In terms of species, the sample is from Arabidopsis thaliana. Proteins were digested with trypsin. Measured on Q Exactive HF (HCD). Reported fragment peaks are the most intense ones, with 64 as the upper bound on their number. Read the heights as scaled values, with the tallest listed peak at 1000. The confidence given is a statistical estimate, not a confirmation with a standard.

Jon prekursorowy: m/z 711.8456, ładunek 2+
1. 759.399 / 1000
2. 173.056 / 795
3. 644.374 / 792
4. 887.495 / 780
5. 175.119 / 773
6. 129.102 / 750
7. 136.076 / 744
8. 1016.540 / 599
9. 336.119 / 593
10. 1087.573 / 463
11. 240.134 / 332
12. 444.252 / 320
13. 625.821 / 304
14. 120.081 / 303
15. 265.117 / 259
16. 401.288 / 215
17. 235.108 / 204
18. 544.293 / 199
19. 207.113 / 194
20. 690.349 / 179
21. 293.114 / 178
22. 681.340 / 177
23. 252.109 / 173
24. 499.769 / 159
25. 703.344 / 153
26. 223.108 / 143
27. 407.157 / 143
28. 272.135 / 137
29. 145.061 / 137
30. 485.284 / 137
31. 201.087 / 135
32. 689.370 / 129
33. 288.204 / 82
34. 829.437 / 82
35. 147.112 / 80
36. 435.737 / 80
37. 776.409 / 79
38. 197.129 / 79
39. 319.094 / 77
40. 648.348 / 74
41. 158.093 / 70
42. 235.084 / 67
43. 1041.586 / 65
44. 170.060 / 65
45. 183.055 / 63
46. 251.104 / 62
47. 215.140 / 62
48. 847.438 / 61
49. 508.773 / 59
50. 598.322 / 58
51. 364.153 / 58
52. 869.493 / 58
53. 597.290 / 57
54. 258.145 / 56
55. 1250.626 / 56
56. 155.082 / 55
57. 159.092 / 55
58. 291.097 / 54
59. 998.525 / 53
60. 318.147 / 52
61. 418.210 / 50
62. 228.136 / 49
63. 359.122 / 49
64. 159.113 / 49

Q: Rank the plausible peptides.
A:
1. (+43.01)-EYAEKDNELIR	90%

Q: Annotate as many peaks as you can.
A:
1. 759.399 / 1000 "y6"
2. 173.056 / 795 "b1"
3. 644.374 / 792 "y5"
4. 887.495 / 780 "y7"
5. 175.119 / 773 "y1"
6. 129.102 / 750 "n/a"
7. 136.076 / 744 "immonium Y"
8. 1016.540 / 599 "y8"
9. 336.119 / 593 "b2"
10. 1087.573 / 463 "y9"
11. 240.134 / 332 "int. EK-H2O"
12. 444.252 / 320 "y7^2"
13. 625.821 / 304 "y10^2"
14. 120.081 / 303 "n/a"
15. 265.117 / 259 "n/a"
16. 401.288 / 215 "y3"
17. 235.108 / 204 "int. YA"
18. 544.293 / 199 "y9^2"
19. 207.113 / 194 "int. YA-CO"
20. 690.349 / 179 "n/a"
21. 293.114 / 178 "n/a"
22. 681.340 / 177 "n/a"
23. 252.109 / 173 "n/a"
24. 499.769 / 159 "y8-H2O^2"
25. 703.344 / 153 "n/a"
26. 223.108 / 143 "n/a"
27. 407.157 / 143 "b3"
28. 272.135 / 137 "n/a"
29. 145.061 / 137 "a1"
30. 485.284 / 137 "n/a"
31. 201.087 / 135 "int. AE"
32. 689.370 / 129 "n/a"
33. 288.204 / 82 "y2"
34. 829.437 / 82 "n/a"
35. 147.112 / 80 "n/a"
36. 435.737 / 80 "y7-NH3^2"
37. 776.409 / 79 "n/a"
38. 197.129 / 79 "n/a"
39. 319.094 / 77 "n/a"
40. 648.348 / 74 "n/a"
41. 158.093 / 70 "y1-NH3"
42. 235.084 / 67 "n/a"
43. 1041.586 / 65 "n/a"
44. 170.060 / 65 "n/a"
45. 183.055 / 63 "n/a"
46. 251.104 / 62 "n/a"
47. 215.140 / 62 "n/a"
48. 847.438 / 61 "n/a"
49. 508.773 / 59 "y8^2"
50. 598.322 / 58 "n/a"
51. 364.153 / 58 "int. YAE"
52. 869.493 / 58 "y7-H2O"
53. 597.290 / 57 "n/a"
54. 258.145 / 56 "int. EK"
55. 1250.626 / 56 "n/a"
56. 155.082 / 55 "n/a"
57. 159.092 / 55 "n/a"
58. 291.097 / 54 "n/a"
59. 998.525 / 53 "y8-H2O"
60. 318.147 / 52 "n/a"
61. 418.210 / 50 "n/a"
62. 228.136 / 49 "n/a"
63. 359.122 / 49 "int. DNE"
64. 159.113 / 49 "n/a"

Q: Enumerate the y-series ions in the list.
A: y1, y2, y3, y5, y6, y7, y8, y9 and y10.

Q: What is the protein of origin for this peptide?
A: Large ribosomal subunit protein uL30x (RPL7C, P60039), residues 54 to 64 (shared; other genes: 1).

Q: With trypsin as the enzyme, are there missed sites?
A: 1 found, after K5.